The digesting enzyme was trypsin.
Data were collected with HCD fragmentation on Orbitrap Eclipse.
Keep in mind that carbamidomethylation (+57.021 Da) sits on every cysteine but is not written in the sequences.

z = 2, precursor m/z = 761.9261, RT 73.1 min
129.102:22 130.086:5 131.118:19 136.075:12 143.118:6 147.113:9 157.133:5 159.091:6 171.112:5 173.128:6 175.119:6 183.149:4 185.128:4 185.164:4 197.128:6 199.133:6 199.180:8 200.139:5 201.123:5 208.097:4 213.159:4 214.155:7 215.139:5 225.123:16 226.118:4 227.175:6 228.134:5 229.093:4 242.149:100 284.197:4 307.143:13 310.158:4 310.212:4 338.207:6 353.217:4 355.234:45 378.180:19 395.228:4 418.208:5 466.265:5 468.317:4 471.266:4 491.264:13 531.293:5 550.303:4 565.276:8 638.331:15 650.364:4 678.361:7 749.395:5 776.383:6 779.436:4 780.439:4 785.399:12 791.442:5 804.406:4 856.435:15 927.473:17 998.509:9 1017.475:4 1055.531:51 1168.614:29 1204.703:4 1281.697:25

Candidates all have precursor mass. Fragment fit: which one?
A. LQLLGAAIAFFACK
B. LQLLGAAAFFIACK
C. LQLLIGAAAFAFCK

Candidate B, LQLLGAAAFFIACK.

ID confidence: 99%
Marked peaks: b2 = 242.149 | y10 = 1055.531 | b3 = 355.234 | y11 = 1168.614 | y12 = 1281.697 | y1-18 = 129.102 | y3 = 378.180 | y8 = 927.473 | b2-17 = 225.123 | y7 = 856.435 | y5 = 638.331 | y4 = 491.264 | y2 = 307.143 | y6 = 785.399 | y9 = 998.509 | y1 = 147.113 | internal LL-28 = 199.180 | a2 = 214.155 | internal LL = 227.175 | internal LG-28 = 143.118 | b3-17 = 338.207 | y1-17 = 130.086 | internal IA-28 = 157.133 | internal LG = 171.112 | internal LLG = 284.197 | internal IA = 185.128 | b4 = 468.317